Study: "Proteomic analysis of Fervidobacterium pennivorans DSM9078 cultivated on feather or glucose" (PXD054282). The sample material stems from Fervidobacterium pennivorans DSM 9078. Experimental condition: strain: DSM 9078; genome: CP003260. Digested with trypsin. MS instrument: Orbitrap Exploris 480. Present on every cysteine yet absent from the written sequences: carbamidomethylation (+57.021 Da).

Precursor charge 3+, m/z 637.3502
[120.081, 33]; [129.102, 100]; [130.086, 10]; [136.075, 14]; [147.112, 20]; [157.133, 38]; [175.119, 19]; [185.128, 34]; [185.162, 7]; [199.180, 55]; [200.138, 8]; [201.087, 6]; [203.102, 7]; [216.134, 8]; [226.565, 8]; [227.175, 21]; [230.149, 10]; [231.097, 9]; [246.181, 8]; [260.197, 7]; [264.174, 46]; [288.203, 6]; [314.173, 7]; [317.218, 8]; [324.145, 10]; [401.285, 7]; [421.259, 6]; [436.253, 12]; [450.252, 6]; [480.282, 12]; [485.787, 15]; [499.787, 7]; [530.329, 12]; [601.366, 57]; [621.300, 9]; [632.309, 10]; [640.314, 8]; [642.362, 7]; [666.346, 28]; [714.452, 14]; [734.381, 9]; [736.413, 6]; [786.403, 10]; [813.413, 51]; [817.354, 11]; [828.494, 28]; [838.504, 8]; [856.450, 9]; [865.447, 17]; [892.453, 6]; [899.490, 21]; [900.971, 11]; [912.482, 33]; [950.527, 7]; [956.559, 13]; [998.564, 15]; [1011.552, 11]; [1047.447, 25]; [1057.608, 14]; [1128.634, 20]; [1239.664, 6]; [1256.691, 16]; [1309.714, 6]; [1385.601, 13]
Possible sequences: {"TKGDAKGGALVVFGEYGLK": "99%"}
Elemental formula: C87H140N22O26 | Theoretical neutral mass: 1909.0309 Da | Error: -1.1 ppm | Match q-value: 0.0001 | Neutral mass: 1909.029 Da | Order not shown by the fragments: T1-K2, G3-K6, G7-A9, G14-E15
Annotation: 147.112 y1+, 260.197 y2+, 317.218 y3+, 480.282 y4+, 666.346 y6+, 813.413 y7+, 912.482 y8+, 1011.552 y9+, 1309.714 y13+, 230.149 b2+, 786.403 b9+, 899.490 b10+, 450.252 b10++, 998.564 b11+, 499.787 b11++, 129.102 y1-H2O+, 130.086 y1-NH3+, 642.362 b14-H2O++, 120.081 Imm-F, 136.075 Imm-Y